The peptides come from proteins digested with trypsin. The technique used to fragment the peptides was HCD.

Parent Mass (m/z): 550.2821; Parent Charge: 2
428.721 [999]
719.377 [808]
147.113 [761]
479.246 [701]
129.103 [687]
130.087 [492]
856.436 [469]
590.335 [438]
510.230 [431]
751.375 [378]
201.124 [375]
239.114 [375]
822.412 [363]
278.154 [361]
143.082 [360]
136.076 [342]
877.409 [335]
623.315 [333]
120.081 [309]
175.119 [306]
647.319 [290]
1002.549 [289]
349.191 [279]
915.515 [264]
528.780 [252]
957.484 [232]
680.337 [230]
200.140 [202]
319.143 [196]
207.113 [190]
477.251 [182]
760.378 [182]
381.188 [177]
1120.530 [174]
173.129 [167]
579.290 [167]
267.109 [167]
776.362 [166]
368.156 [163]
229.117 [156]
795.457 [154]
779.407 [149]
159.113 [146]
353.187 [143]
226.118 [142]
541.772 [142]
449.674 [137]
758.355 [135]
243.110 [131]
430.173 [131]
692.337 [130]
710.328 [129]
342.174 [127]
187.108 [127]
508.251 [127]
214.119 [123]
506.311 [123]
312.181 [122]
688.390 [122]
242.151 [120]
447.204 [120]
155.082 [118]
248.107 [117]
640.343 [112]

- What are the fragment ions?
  {"147.113": "y1", "278.154": "y2", "349.191": "y3", "477.251": "y4", "590.335": "y5", "719.377": "y6", "856.436": "y7", "428.721": "y7^2", "957.484": "y8", "479.246": "y8^2", "143.082": "b1", "381.188": "b3", "510.230": "b4", "623.315": "b5", "751.375": "b6", "822.412": "b7", "129.103": "y1-H2O", "130.087": "y1-NH3", "226.118": "b2-H2O", "541.772": "precursor-NH3^2", "239.114": "int. TH", "242.151": "int. LQ", "267.109": "int. HE", "368.156": "int. THE", "508.251": "int. HELQ"}

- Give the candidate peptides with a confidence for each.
  (+43.01)-VTHELQAMK
How sure: 0.99

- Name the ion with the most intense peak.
  At m/z 428.721 the ion is y7^2, which denotes the last 7 residues (HELQAMK), charge 2+.

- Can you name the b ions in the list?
  b1, b3, b4, b5, b6 and b7.